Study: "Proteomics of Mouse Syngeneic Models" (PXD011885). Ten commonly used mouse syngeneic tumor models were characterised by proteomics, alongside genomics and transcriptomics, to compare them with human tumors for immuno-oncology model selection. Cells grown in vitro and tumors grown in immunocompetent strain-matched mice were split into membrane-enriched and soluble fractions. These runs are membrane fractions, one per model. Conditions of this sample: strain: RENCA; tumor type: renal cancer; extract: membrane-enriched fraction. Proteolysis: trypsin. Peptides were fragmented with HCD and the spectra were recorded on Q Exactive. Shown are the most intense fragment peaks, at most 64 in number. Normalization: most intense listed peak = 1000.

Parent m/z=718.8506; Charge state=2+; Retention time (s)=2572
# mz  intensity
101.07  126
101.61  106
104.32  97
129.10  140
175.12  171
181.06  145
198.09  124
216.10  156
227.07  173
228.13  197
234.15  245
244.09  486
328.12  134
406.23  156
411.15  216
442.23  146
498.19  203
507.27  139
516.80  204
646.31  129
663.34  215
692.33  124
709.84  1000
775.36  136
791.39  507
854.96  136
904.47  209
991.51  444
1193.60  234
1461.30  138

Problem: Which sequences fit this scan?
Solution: QDTTSIQQEATSK
Estimated probability: 0.99
Alternative assignments: none found

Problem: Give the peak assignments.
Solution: {"a1": 101.07, "y1-H2O": 129.10, "a2": 216.10, "b2-NH3": 227.07, "y2": 234.15, "b2": 244.09, "b3-NH3": 328.12, "y4": 406.23, "b6": 646.31, "y6": 663.34, "prec-H2O²⁺": 709.84, "y7": 791.39, "y8": 904.47, "y9": 991.51, "y11": 1193.60}

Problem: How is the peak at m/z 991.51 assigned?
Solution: Peak m/z 991.51 -> y9: the last 9 residues (SIQQEATSK), charge 1+.

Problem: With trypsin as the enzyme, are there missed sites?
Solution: No site was missed.

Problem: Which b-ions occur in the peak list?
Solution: b2 and b6.